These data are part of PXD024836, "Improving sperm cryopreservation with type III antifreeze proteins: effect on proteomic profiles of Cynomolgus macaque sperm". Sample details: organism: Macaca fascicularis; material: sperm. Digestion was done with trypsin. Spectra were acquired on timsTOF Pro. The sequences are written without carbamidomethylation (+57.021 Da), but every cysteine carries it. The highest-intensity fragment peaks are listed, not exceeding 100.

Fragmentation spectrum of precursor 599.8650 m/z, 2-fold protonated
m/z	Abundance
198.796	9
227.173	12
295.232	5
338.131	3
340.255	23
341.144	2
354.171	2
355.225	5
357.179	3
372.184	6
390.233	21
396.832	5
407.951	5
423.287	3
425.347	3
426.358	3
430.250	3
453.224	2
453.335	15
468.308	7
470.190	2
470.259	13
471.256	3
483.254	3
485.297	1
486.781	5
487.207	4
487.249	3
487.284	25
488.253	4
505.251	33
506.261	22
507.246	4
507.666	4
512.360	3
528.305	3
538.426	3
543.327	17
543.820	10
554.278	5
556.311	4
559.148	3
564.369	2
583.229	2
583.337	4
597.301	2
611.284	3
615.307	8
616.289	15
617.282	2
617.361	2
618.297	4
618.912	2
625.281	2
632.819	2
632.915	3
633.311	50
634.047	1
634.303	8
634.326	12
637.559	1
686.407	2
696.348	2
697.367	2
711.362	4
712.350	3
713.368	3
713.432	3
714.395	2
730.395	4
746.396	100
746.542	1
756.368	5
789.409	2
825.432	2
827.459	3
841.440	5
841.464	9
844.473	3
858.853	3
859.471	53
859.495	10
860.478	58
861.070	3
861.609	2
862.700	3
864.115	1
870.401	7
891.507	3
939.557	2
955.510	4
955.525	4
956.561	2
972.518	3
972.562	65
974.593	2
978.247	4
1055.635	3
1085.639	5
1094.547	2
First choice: LLLLLQDKDK
Conf.: 0.90
PTMs: none
Formula: C55H99N13O16
Precursor error: -14.9 ppm
Share of listed intensity explained: 51%
Observed mass: 1197.715 Da
Peaks accounted for: 390.233 = y3; 505.251 = y4; 633.311 = y5; 746.396 = y6; 859.495 = y7; 430.250 = y7^2; 972.562 = y8; 486.781 = y8^2; 1085.639 = y9; 543.327 = y9^2; 227.173 = b2; 340.255 = b3; 453.335 = b4; 487.249 = y4-18; 615.307 = y5-18; 616.289 = y5-17; 841.464 = y7-18; 955.525 = y8-17; 372.184 = int(QDK); 470.259 = int(LLQD); 487.207 = int(QDKD)